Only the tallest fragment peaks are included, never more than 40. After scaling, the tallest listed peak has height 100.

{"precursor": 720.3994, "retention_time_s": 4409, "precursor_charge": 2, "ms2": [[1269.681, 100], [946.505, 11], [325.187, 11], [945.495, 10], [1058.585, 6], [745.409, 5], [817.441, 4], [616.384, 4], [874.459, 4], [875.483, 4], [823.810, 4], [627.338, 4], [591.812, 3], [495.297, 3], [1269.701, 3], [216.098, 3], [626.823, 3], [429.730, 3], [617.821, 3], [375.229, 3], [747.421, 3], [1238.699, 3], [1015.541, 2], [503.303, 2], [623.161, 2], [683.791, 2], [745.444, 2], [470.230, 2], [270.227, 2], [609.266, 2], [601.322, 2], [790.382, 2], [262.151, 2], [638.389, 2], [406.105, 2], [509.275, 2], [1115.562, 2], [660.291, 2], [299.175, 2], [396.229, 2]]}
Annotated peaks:
262.151,y(2)
325.187,internal IPN
375.229,y(3)
495.297,b(5)
503.303,y(4)
616.384,y(5)
626.823,y(11)-NH3^2
745.409,y(6)
874.459,y(7)
945.495,y(8)
946.505,y(8) iso1
1058.585,y(9)
1269.681,y(11)
Candidate: GIPNLAEELQISR
Confidence: 99%
Next best: none
Molecular formula: C62H106N18O21
Precursor mass error: +4.3 ppm
Bond coverage: 9 of 12
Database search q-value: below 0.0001
Precursor neutral mass: 1438.784 Da
Order taken from the database: G1-I2, P3-N4, S12-R13

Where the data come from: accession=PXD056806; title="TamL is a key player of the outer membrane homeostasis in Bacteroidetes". Sample source (organism): Flavobacterium johnsoniae. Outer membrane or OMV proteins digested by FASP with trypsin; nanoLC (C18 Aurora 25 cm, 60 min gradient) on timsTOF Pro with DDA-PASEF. Proteins were cut into peptides with trypsin. Measurements were performed with timsTOF Pro as the instrument.